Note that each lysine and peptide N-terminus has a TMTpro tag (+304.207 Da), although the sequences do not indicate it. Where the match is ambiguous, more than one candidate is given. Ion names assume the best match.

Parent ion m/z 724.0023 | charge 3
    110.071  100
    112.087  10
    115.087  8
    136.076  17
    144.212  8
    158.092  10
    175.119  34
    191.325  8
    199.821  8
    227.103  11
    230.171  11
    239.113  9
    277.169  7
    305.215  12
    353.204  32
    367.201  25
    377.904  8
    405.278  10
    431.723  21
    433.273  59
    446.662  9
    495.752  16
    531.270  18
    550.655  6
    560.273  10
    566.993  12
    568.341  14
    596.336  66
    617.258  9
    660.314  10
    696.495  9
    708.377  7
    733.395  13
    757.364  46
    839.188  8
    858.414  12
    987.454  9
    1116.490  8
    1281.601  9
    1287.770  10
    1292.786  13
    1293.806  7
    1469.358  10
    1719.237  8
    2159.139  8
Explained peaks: y1 (175.119); b1 (433.273); b2 (596.336); b3 (733.395); b3^2 (367.201); b4^2 (431.723); b5^2 (495.752); b6^2 (560.273); y1-NH3 (158.092); y5-CH4SO (531.270); y6-CH4SO (660.314); y7-CH4SO (757.364); y8-CH4SO (858.414); y9-CH4SO (987.454); a1 (405.278); a2 (568.341); int PE (227.103); imm H (110.071); imm R-NH3 (112.087); imm Y (136.076); whole tag (305.215)
Putative peptide: QYHEQEETPEMM[Oxidation]AAR [weak] / QYHEQEETPEM[Oxidation]MAAR [weak]
The peaks do not settle the modification site.
Protein's organism: Homo sapiens

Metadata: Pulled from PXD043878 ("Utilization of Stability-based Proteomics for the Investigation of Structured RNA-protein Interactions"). organism=Homo sapiens. Experimental condition: strain: LNCaP; material: nuclear lysate. Cleaved with trypsin. Instrument: Orbitrap Exploris 480, HCD.